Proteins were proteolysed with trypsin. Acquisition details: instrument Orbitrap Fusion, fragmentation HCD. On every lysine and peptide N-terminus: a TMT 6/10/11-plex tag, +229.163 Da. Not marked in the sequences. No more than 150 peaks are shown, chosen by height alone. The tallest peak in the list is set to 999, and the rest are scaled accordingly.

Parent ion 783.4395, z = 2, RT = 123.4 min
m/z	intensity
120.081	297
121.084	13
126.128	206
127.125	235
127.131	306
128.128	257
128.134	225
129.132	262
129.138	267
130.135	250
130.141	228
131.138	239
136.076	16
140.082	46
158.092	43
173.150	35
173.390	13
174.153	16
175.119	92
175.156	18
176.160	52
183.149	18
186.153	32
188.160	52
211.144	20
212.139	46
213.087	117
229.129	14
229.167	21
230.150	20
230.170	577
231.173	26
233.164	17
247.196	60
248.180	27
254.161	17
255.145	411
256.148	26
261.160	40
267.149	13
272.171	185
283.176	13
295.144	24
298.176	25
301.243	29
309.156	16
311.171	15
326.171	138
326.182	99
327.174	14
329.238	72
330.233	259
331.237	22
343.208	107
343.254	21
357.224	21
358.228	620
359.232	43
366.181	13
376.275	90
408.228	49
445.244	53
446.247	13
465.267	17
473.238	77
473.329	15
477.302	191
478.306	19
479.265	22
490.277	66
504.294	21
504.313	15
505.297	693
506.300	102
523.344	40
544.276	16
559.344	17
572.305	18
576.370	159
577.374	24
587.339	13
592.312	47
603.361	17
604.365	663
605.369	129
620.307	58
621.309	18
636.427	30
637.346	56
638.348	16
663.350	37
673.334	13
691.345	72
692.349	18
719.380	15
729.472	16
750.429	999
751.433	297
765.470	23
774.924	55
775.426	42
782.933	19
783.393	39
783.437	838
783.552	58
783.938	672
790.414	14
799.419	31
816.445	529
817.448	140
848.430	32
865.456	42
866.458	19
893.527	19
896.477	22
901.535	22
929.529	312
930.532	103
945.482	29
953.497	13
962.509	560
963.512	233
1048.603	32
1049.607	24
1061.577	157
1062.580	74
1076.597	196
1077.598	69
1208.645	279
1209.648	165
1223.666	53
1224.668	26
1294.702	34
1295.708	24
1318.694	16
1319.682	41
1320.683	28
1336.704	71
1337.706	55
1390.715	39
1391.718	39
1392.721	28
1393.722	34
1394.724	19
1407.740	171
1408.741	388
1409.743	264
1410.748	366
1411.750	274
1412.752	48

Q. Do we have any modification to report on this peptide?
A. Negative.

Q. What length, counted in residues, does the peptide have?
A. It contains 11 residues.

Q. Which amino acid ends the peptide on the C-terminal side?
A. Arginine [R].

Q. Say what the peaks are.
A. 120.08 is Imm-F | 121.08 is Imm-F+i | 126.13 is reporter | 127.13 is reporter | 127.13 is reporter | 128.13 is reporter | 128.13 is reporter | 129.13 is reporter | 129.14 is reporter | 130.14 is reporter | 130.14 is reporter | 131.14 is reporter | 158.09 is y1-NH3 | 175.12 is y1 | 213.09 is internal-PD | 230.17 is tag ion | 231.17 is tag ion+i | 233.16 is internal-LF-CO | 254.16 is y2-H2O | 255.15 is y2-NH3 | 256.15 is y2-NH3+i | 261.16 is internal-LF | 267.15 is internal-FF-CO | 272.17 is y2 | 295.14 is internal-FF | 326.17 is internal-PDL | 326.18 is y3-NH3 | 327.17 is internal-PDL+i | 330.23 is a1 | 331.24 is a1+i | 343.21 is y3 | 358.23 is b1 | 359.23 is b1+i | 366.18 is internal-FFA | 408.23 is internal-LFF | 473.24 is internal-PDLF | 477.30 is a2 | 478.31 is a2+i | 479.27 is internal-LFFA | 490.28 is y4 | 505.30 is b2 | 506.30 is b2+i | 576.37 is a3 | 577.37 is a3+i | 587.34 is b3-NH3 | 604.37 is b3 | 605.37 is b3+i | 620.31 is internal-PDLFF | 621.31 is internal-PDLFF+i | 637.35 is y5 | 638.35 is y5+i | 691.35 is internal-PDLFFA | 692.35 is internal-PDLFFA+i | 750.43 is y6 | 751.43 is y6+i | 774.92 is p-NH3(2+) | 775.43 is p-NH3(2+)+i | 783.44 is p(2+) | 783.94 is p(2+)+i | 799.42 is b5-NH3 | 816.45 is b5 | 817.45 is b5+i | 848.43 is y7-NH3 | 865.46 is y7 | 866.46 is y7+i | 901.54 is a6 | 929.53 is b6 | 930.53 is b6+i | 945.48 is y8-NH3 | 962.51 is y8 | 963.51 is y8+i | 1048.60 is a7 | 1049.61 is a7+i | 1061.58 is y9 | 1062.58 is y9+i | 1076.60 is b7 | 1077.60 is b7+i | 1208.65 is y10 | 1209.65 is y10+i | 1223.67 is b8 | 1224.67 is b8+i | 1294.70 is b9 | 1295.71 is b9+i

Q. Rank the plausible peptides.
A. QFVPDLFFAPR 99%

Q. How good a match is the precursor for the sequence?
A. The m/z should be 783.4375 in theory, so the error is +2.5 ppm.

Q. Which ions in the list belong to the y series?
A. y1, y2, y3, y4, y5, y6, y7, y8, y9 and y10.